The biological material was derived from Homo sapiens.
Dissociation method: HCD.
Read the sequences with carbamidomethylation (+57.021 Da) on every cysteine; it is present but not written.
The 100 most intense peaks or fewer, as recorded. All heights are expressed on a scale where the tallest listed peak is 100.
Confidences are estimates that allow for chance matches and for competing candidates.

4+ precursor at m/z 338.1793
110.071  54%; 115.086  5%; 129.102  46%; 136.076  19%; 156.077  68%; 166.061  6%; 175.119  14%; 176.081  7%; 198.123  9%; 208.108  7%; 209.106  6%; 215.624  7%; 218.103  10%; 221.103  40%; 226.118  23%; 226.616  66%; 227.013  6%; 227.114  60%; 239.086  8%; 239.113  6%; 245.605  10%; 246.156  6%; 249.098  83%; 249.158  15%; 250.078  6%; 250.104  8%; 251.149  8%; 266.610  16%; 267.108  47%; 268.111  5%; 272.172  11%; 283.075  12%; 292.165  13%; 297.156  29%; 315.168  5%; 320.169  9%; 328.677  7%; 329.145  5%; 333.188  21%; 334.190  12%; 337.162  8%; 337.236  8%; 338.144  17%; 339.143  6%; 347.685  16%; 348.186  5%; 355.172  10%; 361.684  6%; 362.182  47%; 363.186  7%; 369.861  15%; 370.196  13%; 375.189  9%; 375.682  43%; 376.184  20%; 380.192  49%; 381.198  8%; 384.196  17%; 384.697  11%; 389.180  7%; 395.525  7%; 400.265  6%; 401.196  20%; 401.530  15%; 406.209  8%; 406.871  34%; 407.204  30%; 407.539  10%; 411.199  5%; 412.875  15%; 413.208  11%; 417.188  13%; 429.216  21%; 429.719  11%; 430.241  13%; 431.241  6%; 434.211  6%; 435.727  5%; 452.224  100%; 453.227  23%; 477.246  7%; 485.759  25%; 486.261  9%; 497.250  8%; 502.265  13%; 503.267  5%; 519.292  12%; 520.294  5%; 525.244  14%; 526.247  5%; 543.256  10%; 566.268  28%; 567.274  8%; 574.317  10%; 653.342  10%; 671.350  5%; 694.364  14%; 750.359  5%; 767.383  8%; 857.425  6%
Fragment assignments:
* 156.077 = y1
* 227.114 = y2
* 355.172 = y3
* 452.224 = y4
* 226.616 = y4^2
* 566.268 = y5
* 694.364 = y6
* 347.685 = y6^2
* 857.425 = y7
* 429.216 = y7^2
* 485.759 = y8^2
* 369.861 = y9^3
* 412.875 = y10^3
* 380.192 = b3
* 328.677 = b5^2
* 337.162 = y3-H2O
* 218.103 = y4-NH3^2
* 477.246 = y8-NH3^2
* 362.182 = b3-H2O
* 198.123 = internal-PQ-CO
* 226.118 = internal-PQ
* 239.113 = internal-EH-CO
* 249.098 = internal-EH-H2O
* 251.149 = internal-HL
* 267.108 = internal-EH
* 292.165 = internal-YK
* 297.156 = internal-PQA
* 406.209 = internal-YKN
* 411.199 = internal-NPQA
* 519.292 = internal-LYKN
* 543.256 = internal-EHLY
* 110.071 = imm H
* 136.076 = imm Y
* 268.111 = internal-EH M+1
* 348.186 = y6^2 M+1
* 363.186 = b3-H2O M+1
* 370.196 = y9^3 M+1
* 381.198 = b3 M+1
* 413.208 = y10^3 M+1
* 429.719 = y7^2 M+1
* 453.227 = y4 M+1
* 486.261 = y8^2 M+1
* 520.294 = internal-LYKN M+1
* 567.274 = y5 M+1
Leading candidate: IEHLYKNPQAH
Estimated confidence: almost certain, 99%
PTMs: none | Elemental formula: C61H92N18O17 | Calculated monoisotopic mass: 1348.6888 Da | Mass error: -0.5 ppm | Intensity explained: 60% | From protein: GDP-mannose 4,6 dehydratase (GMDS, O60547) | Protein positions: 65-75 | Measured neutral mass: 1348.688 Da